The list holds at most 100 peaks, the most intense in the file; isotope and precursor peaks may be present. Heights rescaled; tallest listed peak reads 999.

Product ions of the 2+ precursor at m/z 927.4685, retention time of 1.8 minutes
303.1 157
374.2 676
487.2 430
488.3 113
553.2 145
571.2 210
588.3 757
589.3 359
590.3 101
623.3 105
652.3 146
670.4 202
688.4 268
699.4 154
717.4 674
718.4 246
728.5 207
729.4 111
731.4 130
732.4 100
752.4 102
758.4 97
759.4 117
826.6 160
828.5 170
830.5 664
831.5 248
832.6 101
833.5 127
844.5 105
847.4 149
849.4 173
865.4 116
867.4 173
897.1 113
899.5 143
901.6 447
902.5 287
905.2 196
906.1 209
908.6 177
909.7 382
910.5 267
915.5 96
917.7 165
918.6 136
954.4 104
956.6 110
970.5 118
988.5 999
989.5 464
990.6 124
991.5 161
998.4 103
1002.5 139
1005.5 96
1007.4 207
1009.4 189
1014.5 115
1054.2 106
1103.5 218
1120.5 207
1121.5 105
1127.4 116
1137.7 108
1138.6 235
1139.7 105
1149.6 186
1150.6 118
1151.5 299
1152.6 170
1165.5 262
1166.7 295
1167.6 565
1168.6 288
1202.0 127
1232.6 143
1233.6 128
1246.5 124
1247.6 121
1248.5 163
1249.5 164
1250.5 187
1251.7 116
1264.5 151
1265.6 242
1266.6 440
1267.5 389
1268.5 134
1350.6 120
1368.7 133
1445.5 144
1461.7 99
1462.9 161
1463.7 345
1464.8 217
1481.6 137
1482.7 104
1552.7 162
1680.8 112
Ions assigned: 988.5 [y9], 588.3 [y5], 374.2 [y3], 717.4 [y6], 830.5 [y7], 989.5 [y9 M+1], 901.6 [y8], 487.2 [y4], 589.3 [y5 M+1], 1151.5 [y10], 902.5 [y8 M+1], 831.5 [y7 M+1], 718.4 [y6 M+1], 1265.6 [b12], 1464.8 [y13], 1250.5 [y11], 1152.6 [y10 M+1], 303.1 [y2], 699.4 [y6-H2O], 847.4 [b8-H2O], 1232.6 [y11-H2O], 865.4 [b8], 1251.7 [y11 M+1], 488.3 [y4 M+1], 1461.7 [b14-H2O], 1005.5 [b10-H2O]
Candidate: STAETIVYSALETLAQR via the M+1 peak
How sure: 55%
Precursor neutral mass: 1852.922 Da (M+1 peak)

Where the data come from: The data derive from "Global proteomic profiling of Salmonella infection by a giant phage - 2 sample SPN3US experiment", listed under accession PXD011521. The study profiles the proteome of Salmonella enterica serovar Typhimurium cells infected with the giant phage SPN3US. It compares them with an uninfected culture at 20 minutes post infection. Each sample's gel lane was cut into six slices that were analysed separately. Digestion protease: trypsin. The mass spectrometer was LTQ Orbitrap Velos. Low-resolution MS/MS; allow 0.5 m/z on fragment masses.